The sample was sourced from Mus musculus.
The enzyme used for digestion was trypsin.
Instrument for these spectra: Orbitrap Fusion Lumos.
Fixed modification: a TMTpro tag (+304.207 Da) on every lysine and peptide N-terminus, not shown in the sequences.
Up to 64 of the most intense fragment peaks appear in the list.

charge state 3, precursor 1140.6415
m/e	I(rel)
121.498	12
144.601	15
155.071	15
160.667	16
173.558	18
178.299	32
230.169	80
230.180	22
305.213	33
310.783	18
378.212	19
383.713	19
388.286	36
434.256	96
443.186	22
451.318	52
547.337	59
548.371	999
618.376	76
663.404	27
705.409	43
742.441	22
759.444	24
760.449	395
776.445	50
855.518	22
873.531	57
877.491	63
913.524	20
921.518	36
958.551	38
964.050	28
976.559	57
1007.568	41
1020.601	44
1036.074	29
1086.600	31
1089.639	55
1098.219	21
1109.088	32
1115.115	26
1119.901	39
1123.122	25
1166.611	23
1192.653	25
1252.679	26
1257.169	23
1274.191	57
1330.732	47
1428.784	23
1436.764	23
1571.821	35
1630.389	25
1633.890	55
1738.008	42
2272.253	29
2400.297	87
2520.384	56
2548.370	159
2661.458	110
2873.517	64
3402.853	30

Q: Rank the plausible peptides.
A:
  ELASATVIKSESTSGTTQFIPDPK: almost certain, 99%

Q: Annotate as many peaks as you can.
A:
y1	451.32
y2	548.37
y3	663.40
y4	760.45
y5	873.53
y6	1020.60
b1	434.26
b2	547.34
b3	618.38
b4	705.41
b5	776.45
b6	877.49
b7	976.56
b8	1089.64
b11	1738.01
b17	2272.25
b18	2400.30
b19 2+	1274.19
b20 2+	1330.73
b22 2+	1436.76
y4-H2O	742.44
y5-H2O	855.52
y22-NH3 2+	1428.78
b7-H2O	958.55
whole tag	305.21

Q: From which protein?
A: MICOS complex subunit Mic27 (Apool, Q78IK4), residues 223 to 246.

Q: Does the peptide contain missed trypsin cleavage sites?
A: 1, located after K9.